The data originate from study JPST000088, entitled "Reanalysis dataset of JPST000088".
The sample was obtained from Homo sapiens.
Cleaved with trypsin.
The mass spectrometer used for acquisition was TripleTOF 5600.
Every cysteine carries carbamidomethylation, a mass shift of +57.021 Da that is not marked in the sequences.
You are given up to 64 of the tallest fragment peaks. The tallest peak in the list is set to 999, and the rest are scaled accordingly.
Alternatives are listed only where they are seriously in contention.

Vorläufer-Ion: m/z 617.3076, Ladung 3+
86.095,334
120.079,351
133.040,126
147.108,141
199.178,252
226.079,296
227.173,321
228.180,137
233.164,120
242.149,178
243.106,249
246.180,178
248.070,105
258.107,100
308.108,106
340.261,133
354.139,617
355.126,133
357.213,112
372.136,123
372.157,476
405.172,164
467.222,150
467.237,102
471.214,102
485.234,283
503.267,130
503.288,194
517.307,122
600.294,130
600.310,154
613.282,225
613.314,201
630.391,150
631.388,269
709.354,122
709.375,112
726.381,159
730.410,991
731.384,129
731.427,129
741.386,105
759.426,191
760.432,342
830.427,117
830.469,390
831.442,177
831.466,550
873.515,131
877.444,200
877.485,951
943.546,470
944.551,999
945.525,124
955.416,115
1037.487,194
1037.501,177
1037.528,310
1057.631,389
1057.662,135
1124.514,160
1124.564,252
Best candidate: ENQLQLSCFINQEVK [firm, 99%]
PTMs: only the fixed ones
Theoretical neutral mass: 1848.9040 Da
Bond coverage: 9 of 14
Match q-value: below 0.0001
Protein match: Ubiquitin carboxyl-terminal hydrolase 14 (USP14, P54578)
Position in protein: 270-284
Precursor neutral mass: 1848.901 Da
Order not shown by the fragments: E1-Q3, I10-N11, Q12-E13, V14-K15
Fragment ions:
86.095,334 "imm. L/I"
120.079,351 "imm. F"
133.040,126 "unassigned"
147.108,141 "unassigned"
199.178,252 "unassigned"
226.079,296 "b2-H2O"
227.173,321 "unassigned"
228.180,137 "unassigned"
233.164,120 "unassigned"
242.149,178 "int. QL"
243.106,249 "unassigned"
246.180,178 "y2"
248.070,105 "int. SC"
258.107,100 "int. QE"
308.108,106 "int. CF"
340.261,133 "unassigned"
354.139,617 "b3-H2O"
355.126,133 "b3-NH3"
357.213,112 "y3-H2O"
372.136,123 "unassigned"
372.157,476 "b3"
405.172,164 "unassigned"
467.222,150 "b4-H2O"
467.237,102 "unassigned"
471.214,102 "unassigned"
485.234,283 "b4"
503.267,130 "unassigned"
503.288,194 "y4"
517.307,122 "unassigned"
600.294,130 "y5-NH3"
600.310,154 "unassigned"
613.282,225 "b5"
613.314,201 "unassigned"
630.391,150 "unassigned"
631.388,269 "unassigned"
709.354,122 "b6-NH3"
709.375,112 "unassigned"
726.381,159 "b6"
730.410,991 "y6"
731.384,129 "y12-NH3++"
731.427,129 "unassigned"
741.386,105 "unassigned"
759.426,191 "unassigned"
760.432,342 "unassigned"
830.427,117 "unassigned"
830.469,390 "unassigned"
831.442,177 "unassigned"
831.466,550 "unassigned"
873.515,131 "unassigned"
877.444,200 "unassigned"
877.485,951 "y7"
943.546,470 "unassigned"
944.551,999 "unassigned"
945.525,124 "unassigned"
955.416,115 "b8-H2O"
1037.487,194 "unassigned"
1037.501,177 "y8"
1037.528,310 "unassigned"
1057.631,389 "unassigned"
1057.662,135 "unassigned"
1124.514,160 "unassigned"
1124.564,252 "unassigned"